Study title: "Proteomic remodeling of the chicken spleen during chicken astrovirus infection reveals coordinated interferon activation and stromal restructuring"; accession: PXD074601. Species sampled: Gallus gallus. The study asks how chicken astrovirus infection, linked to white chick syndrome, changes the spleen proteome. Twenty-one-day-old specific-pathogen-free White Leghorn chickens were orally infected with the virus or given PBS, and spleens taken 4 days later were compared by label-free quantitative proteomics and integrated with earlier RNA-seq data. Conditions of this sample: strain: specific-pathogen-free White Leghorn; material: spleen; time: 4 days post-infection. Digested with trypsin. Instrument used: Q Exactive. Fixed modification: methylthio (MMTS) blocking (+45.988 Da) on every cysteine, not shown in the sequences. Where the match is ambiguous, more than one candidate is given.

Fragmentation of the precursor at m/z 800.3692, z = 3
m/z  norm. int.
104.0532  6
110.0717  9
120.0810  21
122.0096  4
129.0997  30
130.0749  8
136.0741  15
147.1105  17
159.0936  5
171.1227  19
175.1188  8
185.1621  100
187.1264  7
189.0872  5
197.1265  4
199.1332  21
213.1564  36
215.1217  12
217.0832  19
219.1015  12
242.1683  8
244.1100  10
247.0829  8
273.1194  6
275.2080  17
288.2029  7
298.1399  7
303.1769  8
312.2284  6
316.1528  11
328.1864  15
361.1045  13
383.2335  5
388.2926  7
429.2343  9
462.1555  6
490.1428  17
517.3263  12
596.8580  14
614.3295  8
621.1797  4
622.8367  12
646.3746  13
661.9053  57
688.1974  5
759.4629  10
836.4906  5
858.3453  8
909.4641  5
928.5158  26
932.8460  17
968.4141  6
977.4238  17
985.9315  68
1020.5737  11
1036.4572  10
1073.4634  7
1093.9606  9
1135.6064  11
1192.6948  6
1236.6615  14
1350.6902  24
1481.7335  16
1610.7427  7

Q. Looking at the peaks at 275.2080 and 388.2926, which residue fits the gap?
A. The residue mass of leucine or isoleucine (L/I) is 113.0841, which matches the gap of 113.0846.

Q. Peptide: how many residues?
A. Residue count: 20.

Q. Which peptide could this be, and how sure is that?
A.
#1 IVDTPCNEMNTDNFLEEIKK - almost certain

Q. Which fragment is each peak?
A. 104.0532: imm(M); 120.0810: imm(F); 147.1105: y1; 185.1621: a2; 189.0872: internal DT-CO; 213.1564: b2; 217.0832: internal DT; 275.2080: y2; 298.1399: internal VDT-H2O; 316.1528: internal VDT; 328.1864: b3; 388.2926: y3; 429.2343: b4; 490.1428: internal PCNE; 517.3263: y4; 621.1797: internal PCNEM; 646.3746: y5; 759.4629: y6; 977.4238: y16-NH3 2+; 985.9315: y16 2+; 1020.5737: y8; 1036.4572: y17 2+; 1093.9606: y18 2+; 1135.6064: y9; 1236.6615: y10; 1350.6902: y11; 1481.7335: y12; 1610.7427: y13

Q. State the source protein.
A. Aminopeptidase like 1 (NPEPL1, F1NSZ4), residues 184 to 203.

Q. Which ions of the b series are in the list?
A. b2, b3 and b4.

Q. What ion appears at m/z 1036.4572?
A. Ion y17 2+ is the peak at m/z 1036.4572: the last 17 residues (TPCNEMNTDNFLEEIKK), charge 2+.